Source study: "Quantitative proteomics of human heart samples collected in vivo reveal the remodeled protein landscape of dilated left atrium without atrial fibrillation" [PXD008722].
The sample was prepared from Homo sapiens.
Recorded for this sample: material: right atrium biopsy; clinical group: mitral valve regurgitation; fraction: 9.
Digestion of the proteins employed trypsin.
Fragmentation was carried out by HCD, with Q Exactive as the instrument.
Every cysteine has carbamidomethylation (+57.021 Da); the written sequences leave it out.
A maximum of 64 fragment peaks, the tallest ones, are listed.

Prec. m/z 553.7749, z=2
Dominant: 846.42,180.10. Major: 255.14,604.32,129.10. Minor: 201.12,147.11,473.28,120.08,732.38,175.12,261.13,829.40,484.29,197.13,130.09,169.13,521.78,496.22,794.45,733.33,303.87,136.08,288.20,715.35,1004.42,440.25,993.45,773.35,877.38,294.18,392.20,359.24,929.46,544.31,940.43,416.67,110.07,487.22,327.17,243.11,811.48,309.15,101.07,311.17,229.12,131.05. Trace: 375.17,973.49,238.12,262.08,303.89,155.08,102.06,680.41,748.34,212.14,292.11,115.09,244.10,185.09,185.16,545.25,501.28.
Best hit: LM[Oxidation]NQMNARL
Estimated confidence: 99%
Alternatives: -
Mods: oxidation on M2
Chemical formula: C44H79N15O14S2
Theoretical neutral mass: 1105.5372 Da
Precursor error: -1.8 ppm
Matched intensity: 38%
Bond coverage: 7 of 8
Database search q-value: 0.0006
Neutral mass: 1105.535 Da
Assignments: y2 = 288.20; y3 = 359.24; y4 = 473.28; y5 = 604.32; y6 = 732.38; y7 = 846.42; y8 = 993.45; b2 = 261.13; b3 = 375.17; y6-NH3 = 715.35; y7-NH3 = 829.40; y8-CH4SO = 929.46; b2-CH4SO = 197.13; b3-CH4SO = 311.17; p-CH4SO++ = 521.78; imm(Q) = 101.07